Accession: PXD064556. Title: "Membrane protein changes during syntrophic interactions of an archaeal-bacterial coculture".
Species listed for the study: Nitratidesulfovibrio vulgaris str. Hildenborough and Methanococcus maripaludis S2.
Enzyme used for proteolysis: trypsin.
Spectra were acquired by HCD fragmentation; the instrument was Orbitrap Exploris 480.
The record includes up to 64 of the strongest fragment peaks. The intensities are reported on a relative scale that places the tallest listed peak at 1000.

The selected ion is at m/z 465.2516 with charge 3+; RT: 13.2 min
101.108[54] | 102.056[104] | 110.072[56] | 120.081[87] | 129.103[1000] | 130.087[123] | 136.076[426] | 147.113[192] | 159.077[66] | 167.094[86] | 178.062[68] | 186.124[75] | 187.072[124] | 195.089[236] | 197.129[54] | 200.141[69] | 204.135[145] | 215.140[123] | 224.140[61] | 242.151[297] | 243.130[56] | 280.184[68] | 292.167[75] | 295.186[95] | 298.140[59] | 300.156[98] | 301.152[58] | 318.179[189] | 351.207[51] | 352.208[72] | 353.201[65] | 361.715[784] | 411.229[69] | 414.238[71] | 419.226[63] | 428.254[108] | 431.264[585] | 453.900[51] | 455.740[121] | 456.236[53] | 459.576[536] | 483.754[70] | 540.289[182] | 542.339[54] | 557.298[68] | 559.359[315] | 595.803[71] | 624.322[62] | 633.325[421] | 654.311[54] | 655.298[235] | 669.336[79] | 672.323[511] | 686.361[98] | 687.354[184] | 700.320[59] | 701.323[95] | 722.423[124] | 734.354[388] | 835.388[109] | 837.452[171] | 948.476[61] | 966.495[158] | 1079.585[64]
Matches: {"KGELEDYKLNGK": "99%"}
Mods: none; Molecular formula: C61H100N16O21; Calculated mass: 1392.7249 Da; Precursor mass error: +5.8 ppm; Protein's organism: Methanococcus maripaludis; Observed mass: 1392.733 Da
Ions assigned: y1 147.113, y2 204.135, y3 318.179, y4 431.264, y5 559.359, y5++ 280.184, y6 722.423, y6++ 361.715, y7 837.452, y7++ 419.226, y8 966.495, y8++ 483.754, y9 1079.585, y9++ 540.289, y11++ 633.325, b2 186.124, b4 428.254, b5 557.298, b6 672.323, b7 835.388, b10++ 595.803, b11++ 624.322, y1-H2O 129.103, y1-NH3 130.087, y3-NH3 301.152, y4-NH3 414.238, y5-NH3 542.339, y6-NH3++ 353.201, y8-H2O 948.476, b3-NH3 298.140, b4-NH3 411.229, b6-H2O 654.311, b6-NH3 655.298, a1 101.108, prec-NH3+++ 459.576, internal-GE-CO 159.077, internal-GE 187.072, internal-YK 292.167, internal-GEL 300.156, E immonium 102.056, Y immonium 136.076